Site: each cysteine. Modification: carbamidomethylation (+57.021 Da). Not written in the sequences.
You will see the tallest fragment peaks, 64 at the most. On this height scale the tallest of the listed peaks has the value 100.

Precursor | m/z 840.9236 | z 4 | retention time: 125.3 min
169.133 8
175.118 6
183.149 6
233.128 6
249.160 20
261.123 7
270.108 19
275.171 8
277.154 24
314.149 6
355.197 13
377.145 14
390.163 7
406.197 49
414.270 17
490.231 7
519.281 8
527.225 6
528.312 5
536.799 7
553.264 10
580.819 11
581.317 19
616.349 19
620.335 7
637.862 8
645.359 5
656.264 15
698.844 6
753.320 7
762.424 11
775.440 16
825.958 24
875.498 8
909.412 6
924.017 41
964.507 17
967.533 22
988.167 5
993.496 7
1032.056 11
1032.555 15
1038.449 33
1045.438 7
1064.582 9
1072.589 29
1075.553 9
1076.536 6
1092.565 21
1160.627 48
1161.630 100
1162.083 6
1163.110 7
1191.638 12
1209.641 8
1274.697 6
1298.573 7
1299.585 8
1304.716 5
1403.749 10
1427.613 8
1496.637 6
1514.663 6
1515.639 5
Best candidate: DGPLPEHYEPYESPVTNILHPNVPHNPVAK
How sure: confident, 99%
Calculated monoisotopic mass: 3359.6575 Da | Precursor mass error: +2.3 ppm | Share of listed intensity explained: 41% | Bond coverage: 15 of 29 | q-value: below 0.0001 | Protein match: Formate dehydrogenase alpha subunit (fdoG, O67146) | Protein positions: 843-872 | Taxon: Aquifex aeolicus | Precursor neutral mass: 3359.665 Da | Order not fixed by the main ion series: D1-P3, P5-Y8, P10-Y11, N17-L19, P21-V23, P24-H25, P27-K30
Annotated peaks:
169.133 8 ?
175.118 6 ?
183.149 6 ?
233.128 6 ?
249.160 20 ?
261.123 7 ?
270.108 19 b3
275.171 8 ?
277.154 24 ?
314.149 6 ?
355.197 13 ?
377.145 14 ?
390.163 7 internal-YEP
406.197 49 ?
414.270 17 y4
490.231 7 ?
519.281 8 ?
527.225 6 internal-PEHY
528.312 5 y5
536.799 7 y10++
553.264 10 ?
580.819 11 ?
581.317 19 ?
616.349 19 y17+++
620.335 7 ?
637.862 8 ?
645.359 5 y18+++
656.264 15 internal-PEHYE
698.844 6 ?
753.320 7 internal-PEHYEP
762.424 11 y7
775.440 16 y14++
825.958 24 y15++
875.498 8 y16++
909.412 6 b8
924.017 41 y17++
964.507 17 ?
967.533 22 y18++
988.167 5 ?
993.496 7 y26+++
1032.056 11 y19++
1032.555 15 y19++ isotope
1038.449 33 b9
1045.438 7 ?
1064.582 9 ?
1072.589 29 y10
1075.553 9 ?
1076.536 6 ?
1092.565 21 ?
1160.627 48 ?
1161.630 100 ?
1162.083 6 ?
1163.110 7 ?
1191.638 12 ?
1209.641 8 y11
1274.697 6 ?
1298.573 7 b11
1299.585 8 b11 isotope
1304.716 5 ?
1403.749 10 ?
1427.613 8 b12
1496.637 6 b13-H2O
1514.663 6 ?
1515.639 5 ?
Likely co-fragmented peptide: LYELPSGSVIGTSSLR (2+), giving 175.118 = y1, 277.154 = b2, 406.197 = b3, 519.281 = b4, 620.335 = y6, 1160.627 = y12

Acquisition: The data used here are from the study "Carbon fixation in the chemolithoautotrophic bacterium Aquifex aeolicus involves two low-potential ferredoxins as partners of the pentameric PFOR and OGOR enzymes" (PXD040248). The material is from Aquifex aeolicus. Recorded for this sample: strain: VF5; material: cells; medium: SME mineral medium with thiosulfate under H2/CO2; time: late exponential phase; extract: total protein extract (5% SDS), S-Trap digestion. The peptides result from digestion with trypsin. Tandem mass spectra were obtained on Q Exactive by means of HCD fragmentation.